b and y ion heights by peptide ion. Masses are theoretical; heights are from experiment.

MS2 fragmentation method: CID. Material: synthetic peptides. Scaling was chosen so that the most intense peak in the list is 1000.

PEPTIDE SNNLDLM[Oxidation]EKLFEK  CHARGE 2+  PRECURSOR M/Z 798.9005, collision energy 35
* 1168.592 [1000] [y(9)]
* 1053.565 [846] [y(8)]
* 698.363 [577] [y(11) 2+]
* 755.385 [577] [y(12) 2+]
* 664.403 [558] [y(5)]
* 536.308 [539] [y(4)]
* 423.224 [461] [y(3)]
* 1174.577 [442] [b(10)]
* 940.481 [404] [y(7)]
* 1321.646 [365] [b(11)]
* 1450.688 [346] [b(12)]
* 544.236 [308] [b(5)]
* 657.320 [250] [b(6)]
* 725.848 [231] [b(12) 2+]
* 641.342 [173] [y(10) 2+]
* 316.125 [154] [b(3)]
* 429.209 [154] [b(4)]
* 933.398 [154] [b(8)]
* 1281.676 [154] [y(10)]
* 276.155 [135] [y(2)]
* 527.286 [135] [y(8) 2+]
* 1061.493 [115] [b(9)]
* 587.792 [77] [b(10) 2+]
* 1395.719 [77] [y(11)]
* 470.744 [58] [y(7) 2+]
* 531.250 [58] [b(9) 2+]
* 804.356 [58] [b(7)]
* 584.800 [38] [y(9) 2+]
* 661.326 [19] [b(11) 2+]

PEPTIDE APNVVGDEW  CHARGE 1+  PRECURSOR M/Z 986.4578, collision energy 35
* 782.368 [1000] [b(8)]
* 653.325 [570] [b(7)]
* 481.277 [390] [b(5)]
* 605.257 [370] [y(5)]
* 818.368 [220] [y(7)]
* 382.208 [180] [b(4)]
* 704.325 [150] [y(6)]
* 538.298 [140] [b(6)]
* 915.421 [80] [y(8)]
* 506.188 [30] [y(4)]

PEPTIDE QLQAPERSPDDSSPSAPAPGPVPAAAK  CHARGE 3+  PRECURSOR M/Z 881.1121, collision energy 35
* 975.562 [1000] [y(11)]
* 833.887 [730] [b(16) 2+]
* 807.472 [510] [y(9)]
* 615.846 [340] [y(14) 2+]
* 917.932 [280] [b(18) 2+]
* 1101.045 [200] [y(23) 2+]
* 1093.030 [150] [b(22) 2+]
* 1136.564 [120] [y(24) 2+]
* 1230.684 [120] [y(14)]
* 1411.645 [120] [b(13)]
* 457.277 [110] [y(5)]
* 706.326 [100] [b(13) 2+]
* 404.240 [90] [y(9) 2+]
* 910.474 [90] [b(8)]
* 1200.593 [90] [y(25) 2+]
* 488.285 [80] [y(11) 2+]
* 798.368 [80] [b(15) 2+]
* 1046.599 [50] [y(12)]
* 1666.767 [50] [b(16)]
* 523.803 [40] [y(12) 2+]
* 653.398 [40] [y(7)]
* 710.420 [40] [y(8)]
* 659.362 [30] [y(15) 2+]
* 994.969 [30] [b(20) 2+]
* 1133.631 [30] [y(13)]
* 1177.075 [30] [b(24) 2+]
* 1248.112 [30] [b(26) 2+]
* 1404.748 [30] [y(16)]
* 370.208 [20] [b(3)]
* 441.246 [20] [b(4)]
* 754.852 [20] [b(14) 2+]
* 866.431 [20] [y(19) 2+]
* 987.998 [20] [y(21) 2+]
* 1212.593 [20] [b(25) 2+]
* 1237.581 [20] [b(11)]
* 1324.613 [20] [b(12)]
* 662.810 [10] [b(12) 2+]
* 702.878 [10] [y(16) 2+]
* 823.442 [10] [b(7)]
* 966.458 [10] [b(19) 2+]
* 1818.887 [10] [y(20)]

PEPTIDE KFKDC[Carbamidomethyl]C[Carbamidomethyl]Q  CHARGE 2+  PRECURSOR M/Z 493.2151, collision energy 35
* 420.181 [1000] [b(6) 2+]
* 839.354 [530] [b(6)]
* 429.168 [430] [y(6) 2+]
* 710.260 [180] [y(5)]
* 147.076 [150] [y(1)]
* 355.633 [100] [y(5) 2+]
* 857.328 [90] [y(6)]
* 467.138 [30] [y(3)]
* 307.107 [20] [y(2)]
* 404.266 [20] [b(3)]
* 679.323 [20] [b(5)]

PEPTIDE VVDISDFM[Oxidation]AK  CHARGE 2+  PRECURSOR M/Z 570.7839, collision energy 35
* 942.424 [1000] [y(8)]
* 714.313 [730] [y(6)]
* 314.171 [220] [b(3)]
* 427.255 [160] [b(4)]
* 627.281 [160] [y(5)]
* 827.397 [160] [y(7)]
* 199.144 [140] [b(2)]
* 512.254 [140] [y(4)]
* 521.250 [110] [y(9) 2+]
* 514.287 [90] [b(5)]
* 471.715 [60] [y(8) 2+]
* 365.185 [40] [y(3)]
* 629.314 [40] [b(6)]
* 923.418 [30] [b(8)]
* 357.660 [20] [y(6) 2+]
* 776.383 [20] [b(7)]
* 994.455 [20] [b(9)]
* 1041.492 [20] [y(9)]
* 414.202 [10] [y(7) 2+]

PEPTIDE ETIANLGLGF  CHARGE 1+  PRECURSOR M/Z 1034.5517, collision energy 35
* 812.451 [1000] [b(8)]
* 642.346 [625] [b(6)]
* 869.473 [625] [b(9)]
* 620.340 [562] [y(6)]
* 691.377 [375] [y(7)]
* 506.297 [281] [y(5)]
* 699.367 [281] [b(7)]
* 804.461 [219] [y(8)]
* 529.262 [125] [b(5)]
* 393.213 [62] [y(4)]

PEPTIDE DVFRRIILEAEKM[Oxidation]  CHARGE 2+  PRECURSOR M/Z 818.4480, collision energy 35
* 736.355 [1000] [y(6)]
* 760.935 [270] [y(12) 2+]
* 671.878 [220] [b(11) 2+]
* 571.838 [100] [b(9) 2+]
* 1142.668 [40] [b(9)]
* 494.228 [30] [y(4)]
* 607.356 [30] [b(10) 2+]
* 507.316 [20] [b(8) 2+]
* 711.400 [20] [y(11) 2+]
* 1013.625 [20] [b(8)]
* 637.866 [10] [y(10) 2+]
* 674.373 [10] [b(5)]
* 900.541 [10] [b(7)]
* 1342.748 [10] [b(11)]

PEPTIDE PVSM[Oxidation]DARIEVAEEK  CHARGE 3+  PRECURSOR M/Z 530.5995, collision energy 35
* 704.346 [1000] [y(6)]
* 443.726 [850] [b(8) 2+]
* 476.235 [800] [y(4)]
* 508.247 [690] [b(9) 2+]
* 575.304 [600] [y(5)]
* 522.788 [380] [y(9) 2+]
* 405.198 [330] [y(3)]
* 557.782 [330] [b(10) 2+]
* 487.269 [260] [y(8) 2+]
* 697.335 [230] [y(12) 2+]
* 722.343 [230] [b(13) 2+]
* 276.155 [210] [y(2)]
* 653.819 [180] [y(11) 2+]
* 657.822 [170] [b(12) 2+]
* 431.196 [160] [b(4)]
* 746.869 [160] [y(13) 2+]
* 593.300 [140] [b(11) 2+]
* 288.155 [120] [y(5) 2+]
* 387.184 [120] [b(7) 2+]
* 617.260 [120] [b(6)]
* 773.361 [120] [b(7)]
* 352.677 [110] [y(6) 2+]
* 886.445 [70] [b(8)]
* 197.128 [60] [b(2)]
* 409.219 [60] [y(7) 2+]
* 817.430 [40] [y(7)]
* 1015.488 [30] [b(9)]
* 284.160 [20] [b(3)]
* 546.223 [10] [b(5)]

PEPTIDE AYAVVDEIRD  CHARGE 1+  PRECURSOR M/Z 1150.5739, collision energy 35
* 1017.536 [1000] [b(9)]
* 532.273 [910] [y(4)]
* 403.230 [380] [y(3)]
* 748.351 [170] [b(7)]
* 916.473 [150] [y(8)]
* 861.435 [110] [b(8)]
* 647.299 [80] [y(5)]
* 845.436 [70] [y(7)]
* 405.213 [50] [b(4)]
* 504.282 [50] [b(5)]
* 1079.537 [50] [y(9)]
* 619.309 [20] [b(6)]
* 746.368 [20] [y(6)]